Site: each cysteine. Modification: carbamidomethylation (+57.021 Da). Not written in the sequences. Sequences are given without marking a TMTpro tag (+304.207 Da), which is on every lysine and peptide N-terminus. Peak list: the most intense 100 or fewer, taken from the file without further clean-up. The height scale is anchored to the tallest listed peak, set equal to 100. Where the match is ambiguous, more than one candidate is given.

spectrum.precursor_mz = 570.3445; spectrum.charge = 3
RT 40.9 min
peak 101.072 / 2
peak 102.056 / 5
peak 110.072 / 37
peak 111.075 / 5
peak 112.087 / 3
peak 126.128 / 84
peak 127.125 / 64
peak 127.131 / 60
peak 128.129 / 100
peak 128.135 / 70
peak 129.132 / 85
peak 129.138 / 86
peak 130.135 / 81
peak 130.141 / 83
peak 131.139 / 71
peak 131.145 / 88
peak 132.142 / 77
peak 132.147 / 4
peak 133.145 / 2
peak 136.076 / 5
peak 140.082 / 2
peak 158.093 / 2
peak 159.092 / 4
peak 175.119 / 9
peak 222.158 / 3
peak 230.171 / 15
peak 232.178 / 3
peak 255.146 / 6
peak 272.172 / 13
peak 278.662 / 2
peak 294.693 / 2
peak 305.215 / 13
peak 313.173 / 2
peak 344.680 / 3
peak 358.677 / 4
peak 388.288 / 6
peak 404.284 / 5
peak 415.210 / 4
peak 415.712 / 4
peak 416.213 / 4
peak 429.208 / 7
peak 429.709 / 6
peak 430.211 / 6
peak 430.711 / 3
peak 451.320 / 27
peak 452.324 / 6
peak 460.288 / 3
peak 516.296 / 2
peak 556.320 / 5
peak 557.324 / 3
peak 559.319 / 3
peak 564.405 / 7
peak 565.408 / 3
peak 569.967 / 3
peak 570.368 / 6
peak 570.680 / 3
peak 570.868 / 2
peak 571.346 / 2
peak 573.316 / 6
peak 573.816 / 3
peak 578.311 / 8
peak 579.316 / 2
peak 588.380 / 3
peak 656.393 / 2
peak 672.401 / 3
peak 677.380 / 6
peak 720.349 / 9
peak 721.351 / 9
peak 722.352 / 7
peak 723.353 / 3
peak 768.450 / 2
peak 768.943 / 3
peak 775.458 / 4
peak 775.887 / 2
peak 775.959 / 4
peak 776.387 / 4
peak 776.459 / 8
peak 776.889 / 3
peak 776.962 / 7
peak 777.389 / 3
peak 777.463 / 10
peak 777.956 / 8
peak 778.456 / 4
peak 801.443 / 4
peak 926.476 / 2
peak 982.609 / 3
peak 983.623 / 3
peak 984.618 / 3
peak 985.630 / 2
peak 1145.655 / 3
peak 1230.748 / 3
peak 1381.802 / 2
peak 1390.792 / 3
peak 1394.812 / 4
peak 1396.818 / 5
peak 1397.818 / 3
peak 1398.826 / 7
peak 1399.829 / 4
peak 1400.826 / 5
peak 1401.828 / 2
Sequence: VREEVNNLK - 98%
Modifications: only the fixed ones
Formula: C62[13C]14H131N17[15N]4O22
Precursor error: -0.7 ppm
Share of listed intensity explained: 75%
Measured neutral mass: 1708.012 Da
Assignments: 128.129 is reporter ion | 131.145 is reporter ion | 129.138 is reporter ion | 129.132 is reporter ion | 126.128 is reporter ion | 130.141 is reporter ion | 130.135 is reporter ion | 132.142 is reporter ion | 131.139 is reporter ion | 128.135 is reporter ion | 127.125 is reporter ion | 127.131 is reporter ion | 451.320 is y1 | 305.215 is tag ion | 564.405 is y2 | 452.324 is y1 isotope | 573.316 is b7(2+) | 404.284 is b1 | 102.056 is imm. E | 801.443 is b4-NH3 | 132.147 is reporter ion | 775.458 is y4-NH3 | 565.408 is y2 isotope | 573.816 is b7(2+) isotope | 112.087 is imm. R-NH3 | 672.401 is b3-NH3 | 516.296 is b6(2+) | 133.145 is reporter ion

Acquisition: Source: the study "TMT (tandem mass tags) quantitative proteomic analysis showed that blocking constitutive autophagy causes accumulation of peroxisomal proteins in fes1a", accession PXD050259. The sample is from Arabidopsis thaliana. Conditions of this sample: material: seedlings; medium: MS solid medium. The sample was digested using trypsin. Fragment spectra were generated by HCD and measured on Q Exactive HF.